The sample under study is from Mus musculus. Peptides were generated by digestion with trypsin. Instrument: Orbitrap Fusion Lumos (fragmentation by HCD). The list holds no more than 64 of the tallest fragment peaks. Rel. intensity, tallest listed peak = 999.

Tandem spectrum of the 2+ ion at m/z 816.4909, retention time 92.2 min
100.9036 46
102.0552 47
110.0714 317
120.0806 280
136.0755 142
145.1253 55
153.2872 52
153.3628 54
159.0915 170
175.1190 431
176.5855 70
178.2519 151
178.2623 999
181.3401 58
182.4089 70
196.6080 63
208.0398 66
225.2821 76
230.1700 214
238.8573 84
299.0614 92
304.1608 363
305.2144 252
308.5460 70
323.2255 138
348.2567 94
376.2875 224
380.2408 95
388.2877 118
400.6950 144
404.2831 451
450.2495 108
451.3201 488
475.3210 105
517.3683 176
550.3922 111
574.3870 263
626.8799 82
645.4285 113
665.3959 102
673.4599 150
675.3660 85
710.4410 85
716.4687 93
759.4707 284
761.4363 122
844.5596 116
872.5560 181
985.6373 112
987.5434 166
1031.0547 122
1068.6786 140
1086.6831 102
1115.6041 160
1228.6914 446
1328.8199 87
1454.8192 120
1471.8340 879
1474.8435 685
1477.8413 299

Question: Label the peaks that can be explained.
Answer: Imm-E (102.06) | y1+ (175.12) | y2+ (304.16) | intact tag (305.21) | a1+ (376.29) | b1+ (404.28) | b2+ (517.37) | b3+ (645.43) | b4+ (759.47) | a5+ (844.56) | b5+ (872.56) | b6+ (985.64) | y8+ (987.54) | b7-H2O+ (1068.68) | b7+ (1086.68) | y9+ (1115.60) | y10+ (1228.69) | b9+ (1328.82)

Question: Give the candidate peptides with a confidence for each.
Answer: (tmtpro)-VLQNLLTIEER
Posterior probability: 99%